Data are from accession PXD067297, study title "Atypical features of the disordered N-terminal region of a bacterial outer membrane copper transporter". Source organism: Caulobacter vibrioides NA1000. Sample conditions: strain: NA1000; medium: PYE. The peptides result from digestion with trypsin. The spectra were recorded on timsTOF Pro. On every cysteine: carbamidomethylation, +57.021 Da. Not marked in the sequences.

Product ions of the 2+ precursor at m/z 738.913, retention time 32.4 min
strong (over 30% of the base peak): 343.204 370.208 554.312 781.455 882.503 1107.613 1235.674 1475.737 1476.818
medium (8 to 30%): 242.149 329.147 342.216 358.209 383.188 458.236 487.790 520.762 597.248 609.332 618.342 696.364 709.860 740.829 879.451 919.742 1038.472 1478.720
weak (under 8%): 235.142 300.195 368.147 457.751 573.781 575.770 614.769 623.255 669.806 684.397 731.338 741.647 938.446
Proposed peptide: AAVQPQTPLIDPAR (near certain, 99%)
Mods: none
Share of listed intensity explained: 65%
Bond coverage: 7 of 13
Source protein: Outer membrane lipoprotein Blc (CCNA_03011, A0A0H3CC38)
Residues: 15-28
Neutral mass: 1475.811 Da
Termini: one end was not made by the enzyme
Residues whose order the peaks leave open: A1-V3, P5-Q6, P12-R14
Ion assignments: 242.149 is b3, 342.216 is a4, 343.204 is y3, 370.208 is b4, 458.236 is y4, 554.312 is y10++, 609.332 is y11-H2O++, 618.342 is y11++, 684.397 is y6, 696.364 is b7, 781.455 is y7, 882.503 is y8, 1107.613 is y10, 1235.674 is y11, 1476.818 is precursor